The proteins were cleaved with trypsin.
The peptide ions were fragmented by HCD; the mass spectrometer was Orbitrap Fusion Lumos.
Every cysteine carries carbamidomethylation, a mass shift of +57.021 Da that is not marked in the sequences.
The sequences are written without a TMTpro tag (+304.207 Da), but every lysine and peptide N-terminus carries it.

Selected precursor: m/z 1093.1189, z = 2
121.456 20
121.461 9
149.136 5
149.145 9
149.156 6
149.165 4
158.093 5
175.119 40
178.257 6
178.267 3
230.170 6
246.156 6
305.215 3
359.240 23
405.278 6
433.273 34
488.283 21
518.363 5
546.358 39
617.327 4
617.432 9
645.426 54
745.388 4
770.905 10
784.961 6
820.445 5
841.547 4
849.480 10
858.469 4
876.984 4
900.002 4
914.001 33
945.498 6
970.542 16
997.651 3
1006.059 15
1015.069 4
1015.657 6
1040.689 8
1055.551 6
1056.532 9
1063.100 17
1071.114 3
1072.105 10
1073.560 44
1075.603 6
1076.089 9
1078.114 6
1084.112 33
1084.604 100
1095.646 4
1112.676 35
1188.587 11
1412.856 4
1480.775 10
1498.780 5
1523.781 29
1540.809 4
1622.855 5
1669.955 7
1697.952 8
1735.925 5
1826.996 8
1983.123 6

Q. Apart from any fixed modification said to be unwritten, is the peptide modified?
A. Nope.

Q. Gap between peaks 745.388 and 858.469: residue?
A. The two peaks differ by 113.081; this matches leucine or isoleucine (L/I), residue mass 113.084.

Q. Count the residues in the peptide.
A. The peptide has 16 residues.

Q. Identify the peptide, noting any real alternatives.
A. QLVPVRDQSLQEELAR
Certainty: near certain

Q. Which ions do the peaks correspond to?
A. {"175.119": "y1", "246.156": "y2", "359.240": "y3", "488.283": "y4", "617.327": "y5", "745.388": "y6", "858.469": "y7", "945.498": "y8", "1073.560": "y9", "1188.587": "y10", "1540.809": "y13", "770.905": "y13²⁺", "820.445": "y14²⁺", "876.984": "y15²⁺", "433.273": "b1", "546.358": "b2", "645.426": "b3", "841.547": "b5", "997.651": "b6", "1112.676": "b7", "784.961": "b11²⁺", "1697.952": "b12", "849.480": "b12²⁺", "1826.996": "b13", "914.001": "b13²⁺", "970.542": "b14²⁺", "1006.059": "b15²⁺", "158.093": "y1-NH3", "1055.551": "y9-H2O", "1056.532": "y9-NH3", "1523.781": "y13-NH3", "1622.855": "y14-NH3", "1735.925": "y15-NH3", "1095.646": "b7-NH3", "405.278": "a1", "518.363": "a2", "617.432": "a3", "1669.955": "a12", "1084.112": "parent-H2O²⁺", "1084.604": "parent-NH3²⁺", "305.215": "intact tag"}

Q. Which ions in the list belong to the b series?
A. b1, b2, b3, b5, b6, b7, b11, b12, b13, b14 and b15.

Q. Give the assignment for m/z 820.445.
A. The identity of the m/z 820.445 peak is y14²⁺: the last 14 residues (VPVRDQSLQEELAR), charge 2+.

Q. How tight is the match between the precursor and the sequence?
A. The computed m/z is 1093.1166; the error is therefore +2.1 ppm.

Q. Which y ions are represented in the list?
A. y1, y2, y3, y4, y5, y6, y7, y8, y9, y10, y13, y14 and y15.